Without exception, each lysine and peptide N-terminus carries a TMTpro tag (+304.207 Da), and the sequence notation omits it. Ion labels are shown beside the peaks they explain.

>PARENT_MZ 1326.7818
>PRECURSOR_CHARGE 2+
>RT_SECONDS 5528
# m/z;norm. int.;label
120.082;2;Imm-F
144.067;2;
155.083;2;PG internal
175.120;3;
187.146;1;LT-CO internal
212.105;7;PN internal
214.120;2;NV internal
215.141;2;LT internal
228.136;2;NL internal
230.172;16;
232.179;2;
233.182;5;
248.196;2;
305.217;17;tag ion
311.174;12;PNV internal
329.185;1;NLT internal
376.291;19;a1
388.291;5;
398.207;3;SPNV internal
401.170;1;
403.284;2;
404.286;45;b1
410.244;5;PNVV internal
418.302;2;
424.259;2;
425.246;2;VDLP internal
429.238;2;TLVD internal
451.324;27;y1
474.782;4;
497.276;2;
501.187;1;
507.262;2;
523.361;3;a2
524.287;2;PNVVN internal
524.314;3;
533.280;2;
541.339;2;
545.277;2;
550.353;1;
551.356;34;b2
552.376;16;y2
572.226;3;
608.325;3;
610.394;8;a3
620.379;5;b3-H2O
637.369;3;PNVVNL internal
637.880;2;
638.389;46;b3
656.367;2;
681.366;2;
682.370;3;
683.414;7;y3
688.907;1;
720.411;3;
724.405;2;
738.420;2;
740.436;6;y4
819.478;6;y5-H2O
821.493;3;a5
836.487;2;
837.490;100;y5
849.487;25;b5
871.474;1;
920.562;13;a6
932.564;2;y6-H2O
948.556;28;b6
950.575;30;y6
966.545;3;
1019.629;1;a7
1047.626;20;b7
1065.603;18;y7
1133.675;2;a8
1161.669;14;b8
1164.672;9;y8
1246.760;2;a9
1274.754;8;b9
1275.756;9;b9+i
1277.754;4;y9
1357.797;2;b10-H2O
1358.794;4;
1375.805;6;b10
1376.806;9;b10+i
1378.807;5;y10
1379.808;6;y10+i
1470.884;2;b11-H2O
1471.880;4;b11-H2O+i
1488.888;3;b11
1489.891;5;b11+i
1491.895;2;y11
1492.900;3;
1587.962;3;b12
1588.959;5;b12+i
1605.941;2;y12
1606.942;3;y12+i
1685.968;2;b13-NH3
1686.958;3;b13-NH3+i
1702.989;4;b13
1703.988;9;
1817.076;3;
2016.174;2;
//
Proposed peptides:
* VFSPNVVNLTLVDLPGMTK, almost certain
PTMs: only the fixed ones
Formula: C109[13C]14H204N24[15N]4O33S
Theoretical neutral mass: 2651.5217 Da
Mass error: +10.3 ppm
Explained intensity: 85%
Backbone bonds with an ion: 17 of 18
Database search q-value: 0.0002
Measured neutral mass: 2651.549 Da
Order taken from the database: P4-N5

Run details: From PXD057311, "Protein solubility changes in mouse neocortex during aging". Organism of origin: Mus musculus. Sample conditions: run type: fraction series; material: neocortex; fraction: basic pH fraction 42. Peptides were produced with trypsin as the protease. Instrument = Orbitrap Exploris 480; fragmentation = HCD.